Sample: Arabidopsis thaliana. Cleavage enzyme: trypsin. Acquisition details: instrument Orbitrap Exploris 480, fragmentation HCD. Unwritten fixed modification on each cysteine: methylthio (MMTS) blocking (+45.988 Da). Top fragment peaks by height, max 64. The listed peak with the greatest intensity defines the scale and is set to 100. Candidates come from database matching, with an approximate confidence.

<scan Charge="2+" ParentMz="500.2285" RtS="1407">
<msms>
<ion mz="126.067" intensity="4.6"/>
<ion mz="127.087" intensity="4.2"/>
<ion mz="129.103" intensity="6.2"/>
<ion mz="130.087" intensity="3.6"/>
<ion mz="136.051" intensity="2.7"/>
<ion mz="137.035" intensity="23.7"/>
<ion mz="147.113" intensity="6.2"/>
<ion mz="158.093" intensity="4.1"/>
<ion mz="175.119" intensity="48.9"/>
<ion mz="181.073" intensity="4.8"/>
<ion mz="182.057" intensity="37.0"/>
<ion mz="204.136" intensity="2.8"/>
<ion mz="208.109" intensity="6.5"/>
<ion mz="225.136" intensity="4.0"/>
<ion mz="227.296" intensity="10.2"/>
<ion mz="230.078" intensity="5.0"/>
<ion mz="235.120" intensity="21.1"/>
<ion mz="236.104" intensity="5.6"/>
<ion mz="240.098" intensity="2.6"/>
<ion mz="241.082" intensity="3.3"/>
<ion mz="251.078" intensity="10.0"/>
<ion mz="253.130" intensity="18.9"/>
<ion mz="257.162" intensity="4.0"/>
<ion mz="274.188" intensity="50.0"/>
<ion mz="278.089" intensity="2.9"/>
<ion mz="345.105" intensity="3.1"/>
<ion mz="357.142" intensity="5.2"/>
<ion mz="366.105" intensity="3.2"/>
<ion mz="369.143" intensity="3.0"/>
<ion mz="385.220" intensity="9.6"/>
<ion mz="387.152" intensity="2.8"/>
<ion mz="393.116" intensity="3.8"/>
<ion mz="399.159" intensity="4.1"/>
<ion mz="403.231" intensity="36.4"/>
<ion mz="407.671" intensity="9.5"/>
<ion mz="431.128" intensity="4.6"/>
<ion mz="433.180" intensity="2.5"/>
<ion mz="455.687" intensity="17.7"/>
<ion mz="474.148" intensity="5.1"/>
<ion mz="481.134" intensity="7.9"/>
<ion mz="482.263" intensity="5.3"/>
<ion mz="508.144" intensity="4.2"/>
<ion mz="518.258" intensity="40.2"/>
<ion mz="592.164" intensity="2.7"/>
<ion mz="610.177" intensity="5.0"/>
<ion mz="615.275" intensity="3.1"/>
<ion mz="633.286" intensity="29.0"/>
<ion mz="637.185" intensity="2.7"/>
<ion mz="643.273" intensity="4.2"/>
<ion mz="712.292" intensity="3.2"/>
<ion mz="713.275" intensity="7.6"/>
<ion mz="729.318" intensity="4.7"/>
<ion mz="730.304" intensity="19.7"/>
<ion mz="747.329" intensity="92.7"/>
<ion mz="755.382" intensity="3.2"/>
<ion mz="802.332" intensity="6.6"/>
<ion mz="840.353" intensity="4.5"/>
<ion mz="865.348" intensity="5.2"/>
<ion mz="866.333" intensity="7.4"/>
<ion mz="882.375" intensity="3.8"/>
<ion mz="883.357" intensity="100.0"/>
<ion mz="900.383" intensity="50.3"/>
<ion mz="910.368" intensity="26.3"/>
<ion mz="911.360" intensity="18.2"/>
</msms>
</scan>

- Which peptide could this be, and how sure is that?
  {"VH[Oxidation]NDDEVR": "highly likely"}

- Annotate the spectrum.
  [(158.093, "y1-NH3"), (175.119, "y1"), (225.136, "a2"), (230.078, "ND internal"), (235.120, "b2-H2O"), (253.130, "b2"), (257.162, "y2-NH3"), (274.188, "y2"), (345.105, "NDD internal"), (385.220, "y3-H2O"), (403.231, "y3"), (474.148, "NDDE internal"), (518.258, "y4"), (615.275, "y5-H2O"), (633.286, "y5"), (729.318, "y6-H2O"), (730.304, "y6-NH3"), (747.329, "y6"), (882.375, "y7-H2O"), (883.357, "y7-NH3"), (900.383, "y7")]